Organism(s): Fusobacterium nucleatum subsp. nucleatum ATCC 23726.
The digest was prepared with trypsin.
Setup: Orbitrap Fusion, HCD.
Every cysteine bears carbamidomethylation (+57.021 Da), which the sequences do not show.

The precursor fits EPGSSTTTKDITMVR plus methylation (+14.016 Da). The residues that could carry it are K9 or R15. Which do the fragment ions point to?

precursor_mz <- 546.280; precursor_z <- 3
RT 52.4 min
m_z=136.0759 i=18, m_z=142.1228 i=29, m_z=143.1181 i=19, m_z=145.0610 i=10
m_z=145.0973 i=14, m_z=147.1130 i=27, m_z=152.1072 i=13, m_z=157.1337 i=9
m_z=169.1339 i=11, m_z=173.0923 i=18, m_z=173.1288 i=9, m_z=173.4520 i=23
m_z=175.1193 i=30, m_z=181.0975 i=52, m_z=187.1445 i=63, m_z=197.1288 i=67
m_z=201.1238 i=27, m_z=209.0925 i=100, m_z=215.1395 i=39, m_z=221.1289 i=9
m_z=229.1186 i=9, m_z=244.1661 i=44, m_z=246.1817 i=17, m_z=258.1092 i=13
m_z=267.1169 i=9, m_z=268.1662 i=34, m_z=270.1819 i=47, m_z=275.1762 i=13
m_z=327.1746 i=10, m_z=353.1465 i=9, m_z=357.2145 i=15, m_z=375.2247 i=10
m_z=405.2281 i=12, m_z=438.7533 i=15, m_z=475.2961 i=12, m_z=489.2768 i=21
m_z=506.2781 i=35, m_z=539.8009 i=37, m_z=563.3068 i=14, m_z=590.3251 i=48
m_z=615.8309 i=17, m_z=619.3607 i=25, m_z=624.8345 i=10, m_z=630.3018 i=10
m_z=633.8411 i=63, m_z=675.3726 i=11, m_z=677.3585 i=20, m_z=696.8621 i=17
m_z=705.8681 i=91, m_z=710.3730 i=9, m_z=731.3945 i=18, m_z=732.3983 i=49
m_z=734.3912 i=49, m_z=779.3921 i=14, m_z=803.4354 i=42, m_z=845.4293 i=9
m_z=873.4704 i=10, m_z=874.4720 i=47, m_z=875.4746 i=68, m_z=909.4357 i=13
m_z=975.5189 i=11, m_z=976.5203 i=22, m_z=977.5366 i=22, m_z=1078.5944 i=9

On the basis of y1 at 175.1193, y4 at 506.2781 and y6 at 734.3912, the site that fits is K9, not R15. K9 is the modified position, so the peptide reads EPGSSTTTK(me)DITMVR.

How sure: good, 90%
Matched peaks:
b2-H2O: 209.0925
y13(2+): 705.8681
y11(2+): 633.8411
y6: 734.3912
y10(2+): 590.3251
y9(2+): 539.8009
y4: 506.2781
y1: 175.1193
y5: 619.3607
y8(2+): 489.2768
y12(2+): 677.3585
y13-H2O(2+): 696.8621
y7(2+): 438.7533
y3: 405.2281
y11-H2O(2+): 624.8345
y9: 1078.5944
b4-H2O: 353.1465